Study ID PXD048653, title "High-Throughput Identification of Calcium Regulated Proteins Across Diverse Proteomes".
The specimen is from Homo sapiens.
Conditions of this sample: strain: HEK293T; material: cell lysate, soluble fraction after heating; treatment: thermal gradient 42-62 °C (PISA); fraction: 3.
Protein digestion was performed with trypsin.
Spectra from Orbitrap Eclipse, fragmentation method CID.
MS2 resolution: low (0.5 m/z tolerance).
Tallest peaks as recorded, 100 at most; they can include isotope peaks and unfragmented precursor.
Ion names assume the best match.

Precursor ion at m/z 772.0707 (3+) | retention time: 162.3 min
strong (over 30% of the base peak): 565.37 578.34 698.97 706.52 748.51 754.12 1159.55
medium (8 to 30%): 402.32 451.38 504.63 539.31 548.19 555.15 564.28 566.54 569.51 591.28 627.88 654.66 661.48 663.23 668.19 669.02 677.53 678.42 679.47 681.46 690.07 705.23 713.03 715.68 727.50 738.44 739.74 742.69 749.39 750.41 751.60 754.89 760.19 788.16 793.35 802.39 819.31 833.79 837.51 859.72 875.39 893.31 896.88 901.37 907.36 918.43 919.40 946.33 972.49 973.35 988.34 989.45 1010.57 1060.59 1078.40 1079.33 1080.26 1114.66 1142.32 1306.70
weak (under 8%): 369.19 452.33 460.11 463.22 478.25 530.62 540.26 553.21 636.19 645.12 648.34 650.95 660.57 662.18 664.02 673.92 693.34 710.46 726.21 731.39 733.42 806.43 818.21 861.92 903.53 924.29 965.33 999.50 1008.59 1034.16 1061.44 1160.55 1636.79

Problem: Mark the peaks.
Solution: 451.38 [y1 +K(+304.21)], 565.37 [y2 +N], 678.42 [y3 +I], 793.35 [y4 +D], 1008.59 [y6 +TN], 578.34 [y7(2+) +F], 627.88 [y8(2+) +V], 663.23 [y9(2+) +A], 698.97 [y10(2+) +A], 748.51 [y11(2+) +V], 833.79 [y13(2+) +GL], 819.31 [b8], 918.43 [b9 +V], 989.45 [b10 +A], 1060.59 [b11 +A], 1159.55 [b12 +V], 1306.70 [b13 +F], 1636.79 [b16 +TND], 875.39 [b17(2+) +I], 690.07 [y10-H2O(2+)], 369.19 [b4-H2O], 907.36 [y14(2+) or y5], 452.33 [y1+i], 566.54 [y2+i], 679.47 [y3+i], 919.40 [b9+i], 1061.44 [b11+i], 1160.55 [b12+i]

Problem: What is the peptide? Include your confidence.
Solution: ANNSDFGLVAAVFTNDINK(+304.21)
How sure: 99%

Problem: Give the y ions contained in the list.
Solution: y1, y2, y3, y4, y6, y7, y8, y9, y10, y11 and y13.

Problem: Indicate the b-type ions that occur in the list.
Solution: b8, b9, b10, b11, b12, b13, b16 and b17.

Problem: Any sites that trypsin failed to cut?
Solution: No site was missed.